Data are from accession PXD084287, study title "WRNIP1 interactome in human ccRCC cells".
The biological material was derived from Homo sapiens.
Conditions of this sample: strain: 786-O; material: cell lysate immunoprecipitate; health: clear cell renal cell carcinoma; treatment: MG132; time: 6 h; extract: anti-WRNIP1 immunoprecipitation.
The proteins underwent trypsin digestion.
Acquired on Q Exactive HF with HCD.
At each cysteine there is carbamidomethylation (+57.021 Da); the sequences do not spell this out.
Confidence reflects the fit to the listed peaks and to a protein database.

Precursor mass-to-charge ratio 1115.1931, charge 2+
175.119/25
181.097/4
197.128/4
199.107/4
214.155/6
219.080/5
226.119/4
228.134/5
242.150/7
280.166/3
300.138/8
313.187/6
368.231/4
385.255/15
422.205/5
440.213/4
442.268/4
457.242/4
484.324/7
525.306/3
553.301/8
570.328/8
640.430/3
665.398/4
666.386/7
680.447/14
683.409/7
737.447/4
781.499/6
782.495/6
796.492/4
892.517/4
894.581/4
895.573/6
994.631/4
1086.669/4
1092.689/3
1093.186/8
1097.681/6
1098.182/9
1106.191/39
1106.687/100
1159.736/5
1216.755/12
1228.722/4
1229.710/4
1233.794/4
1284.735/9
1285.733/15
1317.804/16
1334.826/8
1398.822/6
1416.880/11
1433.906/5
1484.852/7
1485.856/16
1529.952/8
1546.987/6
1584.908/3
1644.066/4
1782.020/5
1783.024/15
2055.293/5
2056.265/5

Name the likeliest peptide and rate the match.
QLASGLLLVTGPLVLNRVPLR
P(correct): 99%

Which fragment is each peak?
* 175.119 = y1
* 385.255 = y3
* 484.324 = y4
* 640.430 = y5
* 1233.794 = y11
* 1334.826 = y12
* 1433.906 = y13
* 1546.987 = y14
* 994.631 = y19++
* 242.150 = b2
* 313.187 = b3
* 457.242 = b5
* 570.328 = b6
* 683.409 = b7
* 796.492 = b8
* 895.573 = b9
* 2055.293 = b20
* 368.231 = y3-NH3
* 737.447 = y6-NH3
* 1159.736 = y10-NH3
* 1216.755 = y11-NH3
* 1317.804 = y12-NH3
* 1416.880 = y13-NH3
* 1529.952 = y14-NH3
* 440.213 = b5-NH3
* 553.301 = b6-NH3
* 665.398 = b7-H2O
* 666.386 = b7-NH3
* 214.155 = a2
* 1106.191 = p-H2O++
* 1106.687 = p-NH3++
* 197.128 = internal-VP
* 228.134 = internal-LN
Further peaks fit a co-eluting peptide: MSVQPTVSLGGFEITPPVVLR (2+), giving b2 219.080, y6 680.447, y7 781.499, y8 894.581, y12 1284.735, y14 1484.852, y17 1782.020